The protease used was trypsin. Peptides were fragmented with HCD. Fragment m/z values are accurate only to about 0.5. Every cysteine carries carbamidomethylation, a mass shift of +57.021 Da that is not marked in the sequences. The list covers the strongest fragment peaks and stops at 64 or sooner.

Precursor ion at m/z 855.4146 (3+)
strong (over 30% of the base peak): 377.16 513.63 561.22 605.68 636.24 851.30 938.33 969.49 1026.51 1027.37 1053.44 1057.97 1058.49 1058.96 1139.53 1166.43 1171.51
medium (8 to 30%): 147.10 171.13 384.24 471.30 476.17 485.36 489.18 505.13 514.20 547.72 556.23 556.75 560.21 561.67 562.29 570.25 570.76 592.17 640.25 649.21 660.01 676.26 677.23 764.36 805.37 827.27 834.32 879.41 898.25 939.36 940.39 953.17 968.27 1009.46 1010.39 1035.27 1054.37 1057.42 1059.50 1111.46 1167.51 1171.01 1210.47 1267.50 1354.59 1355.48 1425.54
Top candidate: KALHENEFGIASTLDSSQCVTEK
Posterior probability: 99%
Modifications: only the fixed ones
Mass error: -0.2 ppm
Explained intensity: 64%
Peptide ends: one end was not made by the enzyme
Order not shown by the fragments: K1-H4, E5-F8, T21-E22
Marked peaks:
ion	m/z
y1	147.10
y3	377.16
y4	476.17
b8(2+)	485.36
b9(2+)	513.63
b5-H2O	561.22
b10(2+)	570.76
b11(2+)	605.68
y5	636.24
b12-H2O(2+)	640.25
b12(2+)	649.21
b6-NH3	676.26
y6	764.36
y7-NH3	834.32
y7	851.30
y8	938.33
y8 13C	939.36
b8	969.49
b9-NH3	1009.46
b9-NH3 13C	1010.39
b9	1026.51
b9 13C	1027.37
y9	1053.44
y9 13C	1054.37
y19(2+)	1057.97
b10	1139.53
y10	1166.43
y10 13C	1167.51
b11 or y22-NH3(2+)	1210.47
y11	1267.50
y12	1354.59
y12 13C	1355.48
y13	1425.54